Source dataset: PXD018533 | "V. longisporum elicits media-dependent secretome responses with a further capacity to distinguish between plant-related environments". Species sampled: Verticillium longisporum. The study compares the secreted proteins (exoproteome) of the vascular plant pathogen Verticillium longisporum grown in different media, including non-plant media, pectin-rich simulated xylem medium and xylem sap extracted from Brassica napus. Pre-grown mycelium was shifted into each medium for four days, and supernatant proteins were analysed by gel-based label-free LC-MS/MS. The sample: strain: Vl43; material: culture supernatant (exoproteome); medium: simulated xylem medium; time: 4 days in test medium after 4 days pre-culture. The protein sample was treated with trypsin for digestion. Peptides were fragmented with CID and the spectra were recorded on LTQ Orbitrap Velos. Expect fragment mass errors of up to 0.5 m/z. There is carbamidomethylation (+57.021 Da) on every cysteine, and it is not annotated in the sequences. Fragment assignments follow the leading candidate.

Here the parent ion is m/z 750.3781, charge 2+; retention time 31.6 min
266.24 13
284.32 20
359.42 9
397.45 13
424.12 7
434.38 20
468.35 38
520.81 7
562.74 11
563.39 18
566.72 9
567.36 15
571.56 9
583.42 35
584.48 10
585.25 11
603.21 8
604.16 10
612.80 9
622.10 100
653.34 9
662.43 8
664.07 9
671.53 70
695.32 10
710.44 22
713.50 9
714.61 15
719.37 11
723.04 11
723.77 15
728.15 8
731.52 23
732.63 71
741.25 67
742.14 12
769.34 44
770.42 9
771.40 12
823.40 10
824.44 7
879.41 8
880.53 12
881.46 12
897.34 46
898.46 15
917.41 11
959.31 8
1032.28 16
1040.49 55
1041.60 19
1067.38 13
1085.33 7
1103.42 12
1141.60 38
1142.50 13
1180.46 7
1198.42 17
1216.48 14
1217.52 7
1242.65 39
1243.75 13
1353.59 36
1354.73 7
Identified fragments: y2-H2O at 266.24, y2 at 284.32, b4 at 359.42, y3 at 397.45, y4 at 468.35, y8(2+) at 520.81, y9(2+) at 571.56, y5 at 583.42, y5 13C at 584.48, b6-H2O at 585.25, b6 at 603.21, y10(2+) at 622.10, y11(2+) at 671.53, b7-H2O at 713.50, b7 at 731.52, p-H2O(2+) at 741.25, y6 at 769.34, y6 13C at 770.42, y7-H2O at 879.41, y7-NH3 at 880.53, y7 at 897.34, y7 13C at 898.46, b8 at 917.41, b9 at 1032.28, y8 at 1040.49, y8 13C at 1041.60, b10-H2O at 1085.33, b10 at 1103.42, y9 at 1141.60, y9 13C at 1142.50, b11 at 1216.48, b11 13C at 1217.52, y10 at 1242.65, y10 13C at 1243.75, b12 at 1353.59, b12 13C at 1354.73
Peptide call: SAVTTE[Methyl]QWDAIHK
ID confidence: fairly high, 90%
Modified residues: methylation on E6; Precursor error: +0.0 ppm; Observed mass: 1498.742 Da; Residues the ladder does not order: S1-A2